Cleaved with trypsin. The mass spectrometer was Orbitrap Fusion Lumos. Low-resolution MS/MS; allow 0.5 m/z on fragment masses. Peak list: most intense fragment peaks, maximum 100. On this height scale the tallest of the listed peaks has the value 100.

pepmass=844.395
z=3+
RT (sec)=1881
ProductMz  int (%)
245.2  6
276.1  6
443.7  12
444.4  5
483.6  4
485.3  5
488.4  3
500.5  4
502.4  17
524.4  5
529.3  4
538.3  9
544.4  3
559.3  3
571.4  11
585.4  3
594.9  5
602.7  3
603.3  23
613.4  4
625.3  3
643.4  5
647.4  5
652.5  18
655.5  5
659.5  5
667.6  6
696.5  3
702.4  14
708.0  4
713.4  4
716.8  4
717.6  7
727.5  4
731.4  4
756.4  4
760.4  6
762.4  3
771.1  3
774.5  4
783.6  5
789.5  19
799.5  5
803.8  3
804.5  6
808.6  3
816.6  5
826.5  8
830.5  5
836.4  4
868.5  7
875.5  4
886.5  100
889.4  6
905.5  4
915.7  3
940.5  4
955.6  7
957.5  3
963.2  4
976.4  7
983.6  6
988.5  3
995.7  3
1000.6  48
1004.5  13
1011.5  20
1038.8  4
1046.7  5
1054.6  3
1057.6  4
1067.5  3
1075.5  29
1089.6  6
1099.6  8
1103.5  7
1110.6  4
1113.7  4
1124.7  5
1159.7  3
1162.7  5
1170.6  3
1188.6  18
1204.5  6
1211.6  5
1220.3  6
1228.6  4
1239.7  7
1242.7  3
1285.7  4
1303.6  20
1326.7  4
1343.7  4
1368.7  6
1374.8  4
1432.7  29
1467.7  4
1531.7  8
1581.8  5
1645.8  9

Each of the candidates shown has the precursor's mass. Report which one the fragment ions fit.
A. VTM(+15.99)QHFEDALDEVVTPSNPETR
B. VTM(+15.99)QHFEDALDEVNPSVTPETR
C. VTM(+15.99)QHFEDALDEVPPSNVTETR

Option B.

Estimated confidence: very strong
Interpreted peaks: 276.1 -> y2, 443.7 -> y8^2, 485.3 -> y4-17, 502.4 -> y4, 538.3 -> b9^2, 603.3 -> y5, 613.4 -> b5, 652.5 -> b11^2, 702.4 -> y6, 760.4 -> b6, 789.5 -> y7, 868.5 -> y8-18, 886.5 -> y8, 889.4 -> b7, 983.6 -> y9-17, 1000.6 -> y9, 1004.5 -> b8, 1075.5 -> b9, 1099.6 -> y10, 1188.6 -> b10, 1228.6 -> y11, 1303.6 -> b11, 1343.7 -> y12, 1432.7 -> b12, 1531.7 -> b13, 1645.8 -> b14